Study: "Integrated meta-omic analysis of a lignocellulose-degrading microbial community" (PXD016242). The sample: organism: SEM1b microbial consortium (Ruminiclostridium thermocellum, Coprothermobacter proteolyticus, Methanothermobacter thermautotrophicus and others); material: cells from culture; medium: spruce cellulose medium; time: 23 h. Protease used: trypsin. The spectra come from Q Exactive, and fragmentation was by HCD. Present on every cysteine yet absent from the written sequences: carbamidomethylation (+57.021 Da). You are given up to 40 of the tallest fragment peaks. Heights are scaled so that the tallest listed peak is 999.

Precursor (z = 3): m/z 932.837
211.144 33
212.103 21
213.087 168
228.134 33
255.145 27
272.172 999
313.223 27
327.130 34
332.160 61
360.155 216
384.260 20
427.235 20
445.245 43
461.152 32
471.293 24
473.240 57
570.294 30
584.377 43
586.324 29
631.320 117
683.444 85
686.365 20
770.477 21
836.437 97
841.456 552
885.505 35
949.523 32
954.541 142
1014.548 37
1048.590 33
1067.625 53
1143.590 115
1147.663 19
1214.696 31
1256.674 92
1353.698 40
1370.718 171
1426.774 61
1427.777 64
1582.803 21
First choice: KAIASLVSDEELNPDFILPLPFDPR [99%]
Molecular formula: C129H202N30O39; Monoisotopic mass: 2795.4745 Da; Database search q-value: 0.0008; Taxon: Acetivibrio thermocellus
Labelled peaks: y2 272.172, y5 631.320, y7 841.456, y8 954.541, y9 1067.625, y10 1214.696, y12 1426.774, b3 313.223, b4 384.260, b5 471.293, b6 584.377, b7 683.444, b8 770.477, b9 885.505, b10 1014.548, b11 1143.590, b12 1256.674, b13 1370.718, b15 1582.803, y2-NH3 255.145, b13-NH3 1353.698, LP internal 211.144, NP internal 212.103, PD internal 213.087, LN internal 228.134, NPD internal 327.130, PDF internal 360.155, SDEE internal 461.152, PDFI internal 473.240, PLPFD internal 570.294, PDFIL internal 586.324, y12+i 1427.777